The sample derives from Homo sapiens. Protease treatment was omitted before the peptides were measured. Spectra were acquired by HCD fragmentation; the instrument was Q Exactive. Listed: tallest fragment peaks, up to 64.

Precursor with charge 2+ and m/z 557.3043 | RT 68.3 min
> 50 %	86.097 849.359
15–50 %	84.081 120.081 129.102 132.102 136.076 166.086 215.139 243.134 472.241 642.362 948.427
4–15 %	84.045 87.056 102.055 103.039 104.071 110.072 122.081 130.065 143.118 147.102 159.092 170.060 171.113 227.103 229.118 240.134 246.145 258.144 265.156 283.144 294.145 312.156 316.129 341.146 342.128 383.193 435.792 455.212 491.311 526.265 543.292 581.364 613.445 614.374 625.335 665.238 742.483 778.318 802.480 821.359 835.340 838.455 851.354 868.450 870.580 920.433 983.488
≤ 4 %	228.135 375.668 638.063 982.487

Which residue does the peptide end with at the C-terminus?
The residue is leucine or isoleucine (L/I).

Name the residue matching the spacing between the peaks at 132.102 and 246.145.
The gap comes to 114.043. The residue that fits is asparagine (N), residue mass 114.043.

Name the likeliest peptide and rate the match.
WEKVVPENL
Certainty: strong
Other contenders: none

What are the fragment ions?
132.102 -> y1, 246.145 -> y2, 472.241 -> y4, 316.129 -> b2, 543.292 -> b4, 642.362 -> b5, 868.450 -> b7, 228.135 -> y2-H2O, 229.118 -> y2-NH3, 455.212 -> y4-NH3, 526.265 -> b4-NH3, 625.335 -> b5-NH3, 341.146 -> int(PEN), 84.045 -> imm. E-H2O, 84.081 -> imm. K-NH3, 86.097 -> imm. L/I, 87.056 -> imm. N, 102.055 -> imm. E, 159.092 -> imm. W

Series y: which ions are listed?
y1, y2 and y4.

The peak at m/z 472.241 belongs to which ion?
m/z 472.241 corresponds to y4, i.e. the last 4 residues (PENL), charge 1+.

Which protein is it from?
Signal recognition particle subunit SRP72 (SRP72, O76094), residues 161 to 169.